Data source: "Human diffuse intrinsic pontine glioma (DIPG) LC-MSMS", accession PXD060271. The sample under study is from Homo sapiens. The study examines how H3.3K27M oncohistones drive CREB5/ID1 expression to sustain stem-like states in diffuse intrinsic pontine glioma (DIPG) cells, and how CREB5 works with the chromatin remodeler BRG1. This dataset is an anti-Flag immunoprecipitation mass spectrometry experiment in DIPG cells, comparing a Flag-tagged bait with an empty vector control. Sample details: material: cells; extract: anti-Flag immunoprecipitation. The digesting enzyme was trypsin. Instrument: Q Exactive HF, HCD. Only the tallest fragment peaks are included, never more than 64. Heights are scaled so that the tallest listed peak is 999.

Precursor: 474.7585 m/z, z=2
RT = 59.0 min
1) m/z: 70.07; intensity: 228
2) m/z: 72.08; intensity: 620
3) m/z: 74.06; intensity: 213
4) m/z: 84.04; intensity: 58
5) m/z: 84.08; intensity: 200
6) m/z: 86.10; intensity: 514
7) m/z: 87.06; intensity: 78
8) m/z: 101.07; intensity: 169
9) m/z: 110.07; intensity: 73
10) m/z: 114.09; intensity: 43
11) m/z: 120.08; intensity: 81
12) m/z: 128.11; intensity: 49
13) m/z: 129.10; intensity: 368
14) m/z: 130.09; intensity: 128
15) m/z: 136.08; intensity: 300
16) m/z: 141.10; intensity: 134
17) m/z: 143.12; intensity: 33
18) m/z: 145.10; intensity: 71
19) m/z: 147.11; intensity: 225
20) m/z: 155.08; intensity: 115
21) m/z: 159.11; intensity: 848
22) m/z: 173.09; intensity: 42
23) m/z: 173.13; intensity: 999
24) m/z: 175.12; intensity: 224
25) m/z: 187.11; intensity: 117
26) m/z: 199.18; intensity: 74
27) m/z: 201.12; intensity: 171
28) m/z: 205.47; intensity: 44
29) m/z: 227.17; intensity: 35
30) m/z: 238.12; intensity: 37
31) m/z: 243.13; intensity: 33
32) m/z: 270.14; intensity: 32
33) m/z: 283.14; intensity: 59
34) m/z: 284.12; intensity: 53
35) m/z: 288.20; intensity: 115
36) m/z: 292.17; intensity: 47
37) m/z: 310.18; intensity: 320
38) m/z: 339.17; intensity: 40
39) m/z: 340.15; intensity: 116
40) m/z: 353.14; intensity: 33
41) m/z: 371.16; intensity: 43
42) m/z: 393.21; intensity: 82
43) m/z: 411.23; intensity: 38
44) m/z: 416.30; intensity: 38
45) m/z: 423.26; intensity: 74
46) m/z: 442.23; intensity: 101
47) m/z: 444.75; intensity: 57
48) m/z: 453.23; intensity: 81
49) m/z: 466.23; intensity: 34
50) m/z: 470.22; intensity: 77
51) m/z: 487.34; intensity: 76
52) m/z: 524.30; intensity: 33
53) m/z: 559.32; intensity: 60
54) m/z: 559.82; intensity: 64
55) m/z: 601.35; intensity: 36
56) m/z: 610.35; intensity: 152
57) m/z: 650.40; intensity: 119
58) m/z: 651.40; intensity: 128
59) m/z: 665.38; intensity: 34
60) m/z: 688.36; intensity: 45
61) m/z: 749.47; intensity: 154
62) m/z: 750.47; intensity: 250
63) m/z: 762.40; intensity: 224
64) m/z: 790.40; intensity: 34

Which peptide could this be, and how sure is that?
SVN(-nh3)ELIYK (high)

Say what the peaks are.
147.11 = y1+, 310.18 = y2+, 423.26 = y3+, 665.38 = y5+, 762.40 = y6+, 187.11 = b2+, 284.12 = b3+, 129.10 = y1-H2O+, 130.09 = y1-NH3+, 292.17 = y2-H2O+, 159.11 = a2+, 340.15 = internal N(-nh3)EL, 453.23 = internal N(-nh3)ELI, 72.08 = imm. V, 84.04 = imm. E-H2O, 84.08 = imm. K-NH3, 86.10 = imm. L/I, 136.08 = imm. Y

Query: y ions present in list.
y1, y2, y3, y5 and y6.

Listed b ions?
b2 and b3.

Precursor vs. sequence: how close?
Expected m/z 474.7555; deviation +6.4 ppm.

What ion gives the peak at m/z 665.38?
Peak at m/z 665.38, assigned y5+: the last 5 residues (ELIYK), charge 1+.